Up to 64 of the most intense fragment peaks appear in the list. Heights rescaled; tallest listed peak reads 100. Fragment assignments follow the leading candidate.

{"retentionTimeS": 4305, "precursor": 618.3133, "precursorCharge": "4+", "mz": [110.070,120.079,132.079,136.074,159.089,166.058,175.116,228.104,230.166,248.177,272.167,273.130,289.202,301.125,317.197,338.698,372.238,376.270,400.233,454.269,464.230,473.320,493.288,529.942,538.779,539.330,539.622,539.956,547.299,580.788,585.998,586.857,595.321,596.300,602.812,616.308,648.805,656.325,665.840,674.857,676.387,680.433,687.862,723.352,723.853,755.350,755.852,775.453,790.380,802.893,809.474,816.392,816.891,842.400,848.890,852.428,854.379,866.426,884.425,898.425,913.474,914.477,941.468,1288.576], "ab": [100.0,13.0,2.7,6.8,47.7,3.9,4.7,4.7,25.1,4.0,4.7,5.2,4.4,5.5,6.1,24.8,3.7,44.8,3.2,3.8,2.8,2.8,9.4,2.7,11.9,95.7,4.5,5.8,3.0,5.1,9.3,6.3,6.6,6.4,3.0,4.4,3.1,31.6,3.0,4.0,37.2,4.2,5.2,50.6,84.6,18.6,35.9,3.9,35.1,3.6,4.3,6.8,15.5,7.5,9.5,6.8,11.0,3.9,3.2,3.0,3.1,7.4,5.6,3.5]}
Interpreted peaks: 376.270 = y1 +K[TMT6plex], 539.330 = y2 +Y, 676.387 = y3 +H, 338.698 = y3 2+, 775.453 = y4 +V, 538.779 = y6 2+ +DW, 539.622 = y11 3+, 317.197 = b1 +[TMT6plex]-S, 464.230 = b2 +M[Oxidation], 854.379 = b5 +FQD, 755.350 = b11 2+, 400.233 = b2-CH4SO, 547.299 = b3-CH4SO, 790.380 = b5-CH4SO, 289.202 = a1, 273.130 = internal HY-CO, 301.125 = internal HY, 110.070 = imm. H, 120.079 = imm. F, 136.074 = imm. Y, 159.089 = imm. W, 230.166 = cleaved tag, 539.956 = y11 3+ isotope
Best hit: [TMT6plex]-SM[Oxidation]FQDVRDAVDWVHYK[TMT6plex], high
PTMs: a TMT 6/10/11-plex tag on the N-terminus, oxidation on M2 and a TMT 6/10/11-plex tag on K16 | Molecular formula: C106[13C]8H170N26[15N]2O31S | Precursor mass error: -11.1 ppm | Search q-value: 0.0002 | Source protein: Cytosolic purine 5'-nucleotidase (Nt5c2, Q3V1L4) | Location: 196-211 | Measured neutral mass: 2469.224 Da | Order taken from the database: F3-D5, V6-V10

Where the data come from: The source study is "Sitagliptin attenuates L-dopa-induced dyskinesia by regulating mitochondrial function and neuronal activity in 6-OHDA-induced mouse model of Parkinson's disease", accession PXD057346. Sample origin: Mus musculus. Proteins were subjected to digestion with trypsin. Instrument: Orbitrap Exploris 240; fragmentation: HCD.